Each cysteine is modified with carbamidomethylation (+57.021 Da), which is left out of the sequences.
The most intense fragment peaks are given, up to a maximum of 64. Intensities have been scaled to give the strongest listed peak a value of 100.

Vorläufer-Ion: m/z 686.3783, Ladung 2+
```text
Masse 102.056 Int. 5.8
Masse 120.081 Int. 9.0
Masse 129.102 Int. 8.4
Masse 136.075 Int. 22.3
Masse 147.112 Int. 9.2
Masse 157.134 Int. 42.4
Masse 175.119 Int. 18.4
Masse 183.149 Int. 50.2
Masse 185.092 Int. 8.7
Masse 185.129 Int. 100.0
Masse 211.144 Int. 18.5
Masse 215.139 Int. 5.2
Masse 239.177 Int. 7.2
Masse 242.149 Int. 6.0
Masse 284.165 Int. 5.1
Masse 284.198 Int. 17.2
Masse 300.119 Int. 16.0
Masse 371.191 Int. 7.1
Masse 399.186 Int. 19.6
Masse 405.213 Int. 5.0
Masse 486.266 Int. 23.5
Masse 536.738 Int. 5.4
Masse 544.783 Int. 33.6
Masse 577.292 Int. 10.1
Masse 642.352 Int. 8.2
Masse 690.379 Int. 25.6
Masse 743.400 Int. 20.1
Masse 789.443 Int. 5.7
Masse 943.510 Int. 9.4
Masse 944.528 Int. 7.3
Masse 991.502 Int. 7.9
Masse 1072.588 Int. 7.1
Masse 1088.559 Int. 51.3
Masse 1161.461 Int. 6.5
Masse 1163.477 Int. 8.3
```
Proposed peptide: ALVPSDVLTASNGK [high, 99%]
Precursor error: +1.1 ppm
Cleavages seen: 8 of 13
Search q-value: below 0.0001
From protein: Cytosol aminopeptidase domain-containing protein (THAPSDRAFT_29314, B8C861)
Measured neutral mass: 1370.742 Da
Residues the ladder does not order: A1-L2, S5-D6, T9-A10, S11-G13
Annotated peaks:
```text
Masse 102.056 Int. 5.8 "unknown"
Masse 120.081 Int. 9.0 "unknown"
Masse 129.102 Int. 8.4 "y1-18"
Masse 136.075 Int. 22.3 "unknown"
Masse 147.112 Int. 9.2 "y1"
Masse 157.134 Int. 42.4 "a2"
Masse 175.119 Int. 18.4 "unknown"
Masse 183.149 Int. 50.2 "unknown"
Masse 185.092 Int. 8.7 "int. PS"
Masse 185.129 Int. 100.0 "b2"
Masse 211.144 Int. 18.5 "unknown"
Masse 215.139 Int. 5.2 "int. LT"
Masse 239.177 Int. 7.2 "unknown"
Masse 242.149 Int. 6.0 "unknown"
Masse 284.165 Int. 5.1 "unknown"
Masse 284.198 Int. 17.2 "b3"
Masse 300.119 Int. 16.0 "int. PSD"
Masse 371.191 Int. 7.1 "unknown"
Masse 399.186 Int. 19.6 "int. VPSD"
Masse 405.213 Int. 5.0 "y4"
Masse 486.266 Int. 23.5 "unknown"
Masse 536.738 Int. 5.4 "unknown"
Masse 544.783 Int. 33.6 "y11^2+"
Masse 577.292 Int. 10.1 "y6"
Masse 642.352 Int. 8.2 "y13-17^2+"
Masse 690.379 Int. 25.6 "y7"
Masse 743.400 Int. 20.1 "unknown"
Masse 789.443 Int. 5.7 "y8"
Masse 943.510 Int. 9.4 "unknown"
Masse 944.528 Int. 7.3 "unknown"
Masse 991.502 Int. 7.9 "y10"
Masse 1072.588 Int. 7.1 "unknown"
Masse 1088.559 Int. 51.3 "y11"
Masse 1161.461 Int. 6.5 "unknown"
Masse 1163.477 Int. 8.3 "unknown"
```

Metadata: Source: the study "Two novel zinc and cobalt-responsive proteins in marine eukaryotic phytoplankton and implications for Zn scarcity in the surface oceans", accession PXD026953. The study asks how marine diatoms respond at the proteome level to scarce zinc and cobalt, and identifies two Zn/Co responsive proteins (ZCRP-A and ZCRP-B). In this dataset, Thalassiosira pseudonana cultures grown with added zinc (no cobalt) or with a range of added cobalt (no zinc) were analysed by label-free global proteomics. Log-phase biomass pooled from duplicate cultures; SDS/HEPES lysis, DTT/iodoacetamide, magnetic bead (SP3-like) cleanup, overnight trypsin digestion; reverse-phase LC-MS/MS on a Q Exactive, technical triplicate injections, spectral counting. Sample conditions: organism: Thalassiosira pseudonana; strain: CCMP1335; material: whole cells; treatment: zinc added (no cobalt); time: log phase; medium: EDTA-buffered trace metal seawater medium. Proteins were subjected to digestion with trypsin. Measurements were performed with Q Exactive as the instrument.